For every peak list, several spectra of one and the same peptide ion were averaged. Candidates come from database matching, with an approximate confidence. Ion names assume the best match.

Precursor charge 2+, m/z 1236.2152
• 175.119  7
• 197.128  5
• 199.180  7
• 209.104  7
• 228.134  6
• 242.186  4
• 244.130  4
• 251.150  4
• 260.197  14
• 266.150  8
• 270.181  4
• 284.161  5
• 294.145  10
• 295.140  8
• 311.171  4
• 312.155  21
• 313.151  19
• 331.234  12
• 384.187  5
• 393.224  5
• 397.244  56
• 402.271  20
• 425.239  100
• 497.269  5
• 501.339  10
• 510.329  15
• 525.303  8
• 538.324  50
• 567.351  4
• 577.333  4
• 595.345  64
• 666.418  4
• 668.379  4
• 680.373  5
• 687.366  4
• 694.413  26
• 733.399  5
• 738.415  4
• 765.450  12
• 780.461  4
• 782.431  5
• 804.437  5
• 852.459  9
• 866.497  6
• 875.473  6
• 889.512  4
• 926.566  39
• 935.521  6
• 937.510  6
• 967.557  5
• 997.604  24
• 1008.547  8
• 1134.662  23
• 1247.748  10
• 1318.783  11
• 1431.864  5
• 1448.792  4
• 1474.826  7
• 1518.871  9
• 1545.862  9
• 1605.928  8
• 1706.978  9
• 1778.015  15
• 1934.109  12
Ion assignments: y2 +IK = 260.197; y3 +A = 331.234; y4 +A = 402.271; y5 +V = 501.339; y9 = 926.566; y10 +A = 997.604; y11 +H = 1134.662; y12 +L = 1247.748; y13 +A = 1318.783; y14 +L = 1431.864; y16 +SS = 1605.928; y17 +T = 1706.978; y18 +A = 1778.015; y18^2+ = 889.512; y20 +GV = 1934.109; y20^2+ = 967.557; b3 +Q[Gln->pyro-Glu]SL = 312.155; b4 +L = 425.239; b5 +I = 538.324; b6 +G = 595.345; b7 +V = 694.413; b8 +A = 765.450; b9 +T = 866.497; b15 = 1474.826; b16 +A = 1545.862; y2-H2O = 242.186; b3-H2O = 294.145; b6-H2O = 577.333; b10-H2O = 935.521; a3 = 284.161; a4 = 397.244; a5 = 510.329; a6 = 567.351; a7 = 666.418; int HA = 209.104; int GVA = 228.134; int LH = 251.150; int IGV = 270.181; int PSQ-H2O = 295.140; int PSQ = 313.151; int APSQ = 384.187; int ALHA = 393.224; int PSQIV = 525.303
Likeliest peptide: Q[Gln->pyro-Glu]SLLIGVATSSLALHAPSQIVAAIK (prob. 99%)
Modifications: cyclisation to pyroglutamate on Q1
Calculated mass: 2470.4159 Da
Explained intensity: 85%
Bonds covered: 17 of 24
Protein's organism: Escherichia coli

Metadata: The biological material was derived from Escherichia coli. The peptide ions were fragmented by HCD.